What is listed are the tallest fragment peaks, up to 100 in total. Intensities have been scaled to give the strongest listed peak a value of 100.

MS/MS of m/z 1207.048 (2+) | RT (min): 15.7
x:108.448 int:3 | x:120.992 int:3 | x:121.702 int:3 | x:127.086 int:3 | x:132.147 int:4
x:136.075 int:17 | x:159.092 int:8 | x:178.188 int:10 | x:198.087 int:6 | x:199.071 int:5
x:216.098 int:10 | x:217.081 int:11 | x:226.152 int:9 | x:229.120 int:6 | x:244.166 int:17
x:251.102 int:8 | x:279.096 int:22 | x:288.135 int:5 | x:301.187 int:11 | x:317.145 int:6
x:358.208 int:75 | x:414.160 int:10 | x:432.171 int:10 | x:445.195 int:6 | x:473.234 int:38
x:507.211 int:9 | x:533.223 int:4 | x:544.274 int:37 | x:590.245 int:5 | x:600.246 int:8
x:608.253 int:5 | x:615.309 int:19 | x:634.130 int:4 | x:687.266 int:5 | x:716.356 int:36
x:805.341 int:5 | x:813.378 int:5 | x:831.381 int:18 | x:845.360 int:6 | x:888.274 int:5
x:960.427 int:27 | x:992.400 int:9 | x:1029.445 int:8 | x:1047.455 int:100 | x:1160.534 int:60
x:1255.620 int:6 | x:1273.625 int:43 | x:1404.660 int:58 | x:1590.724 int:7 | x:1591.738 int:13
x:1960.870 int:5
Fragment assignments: 244.166 y(2), 301.187 y(3), 358.208 y(4), 473.234 y(5), 544.274 y(6), 615.309 y(7), 716.356 y(8), 831.381 y(9), 960.427 y(10), 1047.455 y(11), 1160.534 y(12), 1273.625 y(13), 1404.660 y(14), 1590.724 y(15), 279.096 b(2), 507.211 b(4), 608.253 b(5), 226.152 y(2)-H2O, 813.378 y(9)-H2O, 1029.445 y(11)-H2O, 1255.620 y(13)-H2O, 590.245 b(5)-H2O, 805.341 b(7)-H2O, 992.400 b(8)-NH3, 251.102 a(2), 198.087 int. TN-H2O, 199.071 int. DT-H2O, 216.098 int. TN, 217.081 int. DT, 229.120 int. DI, 288.135 int. TW, 317.145 int. TNT, 432.171 int. DTNT, 445.195 int. DIDT, 136.075 imm. Y, 159.092 imm. W, 1591.738 y(15) isotope
Suggested sequence: YDIDTNTWMLLSEDTAADGGPK
Est. probability: 99%
Mods: none; Formula: C104H157N25O39S; Calculated monoisotopic mass: 2412.0791 Da; Cleavages seen: 17 of 21; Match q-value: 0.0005; Observed mass: 2412.081 Da; Order not shown by the fragments: Y1-D2, I3-D4, N6-T7, P21-K22

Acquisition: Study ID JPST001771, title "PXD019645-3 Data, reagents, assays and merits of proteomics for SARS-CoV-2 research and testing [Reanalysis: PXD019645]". The protease used was trypsin. MS/MS acquired on Orbitrap Fusion Lumos.